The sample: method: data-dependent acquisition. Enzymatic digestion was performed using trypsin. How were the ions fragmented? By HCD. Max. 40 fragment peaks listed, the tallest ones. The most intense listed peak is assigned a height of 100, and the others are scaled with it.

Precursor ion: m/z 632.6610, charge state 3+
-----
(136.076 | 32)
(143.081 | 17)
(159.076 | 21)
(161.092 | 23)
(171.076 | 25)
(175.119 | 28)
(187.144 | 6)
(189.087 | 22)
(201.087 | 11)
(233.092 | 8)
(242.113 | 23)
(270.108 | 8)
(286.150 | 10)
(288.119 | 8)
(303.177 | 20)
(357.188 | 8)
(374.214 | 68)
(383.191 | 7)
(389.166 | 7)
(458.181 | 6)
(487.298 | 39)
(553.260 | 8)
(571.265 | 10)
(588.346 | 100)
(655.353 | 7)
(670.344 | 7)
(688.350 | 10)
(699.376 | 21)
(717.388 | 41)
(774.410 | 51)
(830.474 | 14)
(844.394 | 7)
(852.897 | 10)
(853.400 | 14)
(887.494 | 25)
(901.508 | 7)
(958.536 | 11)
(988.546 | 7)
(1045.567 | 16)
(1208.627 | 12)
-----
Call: STAESIVYSALE[Carbamidomethyl]TLAQR
Confidence: 35%
Competing matches: none of these, probability 65%
Measured neutral mass: 1894.961 Da
Identified fragments:
175.119: y1 +R
303.177: y2 +Q
374.214: y3 +A
487.298: y4 +L
588.346: y5 +T
774.410: y6 +E[Carbamidomethyl]
887.494: y7 +L
958.536: y8 +A
1045.567: y9 +S
1208.627: y10 +Y
189.087: b2 +ST
389.166: b4 +AE
688.350: b7 +SIV
286.150: y2-NH3
357.188: y3-NH3
171.076: b2-H2O
242.113: b3-H2O
670.344: b7-H2O
161.092: a2
159.076: int(SA)
201.087: int(AE)
270.108: int(E[Carbamidomethyl]T-H2O)
288.119: int(E[Carbamidomethyl]T)
136.076: imm(Y)